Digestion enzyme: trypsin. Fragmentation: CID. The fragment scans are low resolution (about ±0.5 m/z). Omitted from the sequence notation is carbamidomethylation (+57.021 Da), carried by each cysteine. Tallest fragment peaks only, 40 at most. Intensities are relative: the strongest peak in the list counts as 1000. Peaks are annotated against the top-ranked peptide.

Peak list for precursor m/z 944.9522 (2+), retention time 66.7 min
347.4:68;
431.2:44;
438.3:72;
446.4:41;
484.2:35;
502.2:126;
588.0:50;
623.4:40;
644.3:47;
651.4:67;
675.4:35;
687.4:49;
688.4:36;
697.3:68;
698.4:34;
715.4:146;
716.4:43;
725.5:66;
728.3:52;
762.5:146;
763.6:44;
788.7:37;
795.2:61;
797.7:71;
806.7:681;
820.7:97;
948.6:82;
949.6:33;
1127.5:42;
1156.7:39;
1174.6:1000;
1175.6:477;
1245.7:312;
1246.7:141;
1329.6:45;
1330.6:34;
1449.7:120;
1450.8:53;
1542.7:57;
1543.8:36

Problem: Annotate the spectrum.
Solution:
- 347.4: y3 +TVK
- 446.4: y4 +V
- 675.4: y6 +TQ
- 762.5: y7 +S
- 948.6: y9 +GE
- 1174.6: y11 +PE
- 588.0: y11++
- 1245.7: y12 +A
- 623.4: y12++
- 1449.7: y14 +GM[+15.9949]
- 725.5: y14++
- 644.3: b7
- 715.4: b8 +A
- 1127.5: b12
- 1542.7: b16
- 1156.7: y11-H2O
- 697.3: b8-H2O
- 687.4: a8
- 698.4: b8-H2O M+1
- 716.4: b8 M+1
- 763.6: y7 M+1
- 949.6: y9 M+1
- 1175.6: y11 M+1
- 1246.7: y12 M+1
- 1450.8: y14 M+1
- 1543.8: b16 M+1

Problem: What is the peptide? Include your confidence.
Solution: GGVPEGM[+15.9949]APEGESTQVTVK
Estimated confidence: very high, 99%

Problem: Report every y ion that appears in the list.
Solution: y3, y4, y6, y7, y9, y11, y12 and y14.

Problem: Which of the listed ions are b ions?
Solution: b7, b8, b12 and b16.

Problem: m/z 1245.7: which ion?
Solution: That peak, m/z 1245.7, is y12: the last 12 residues (APEGESTQVTVK), charge 1+.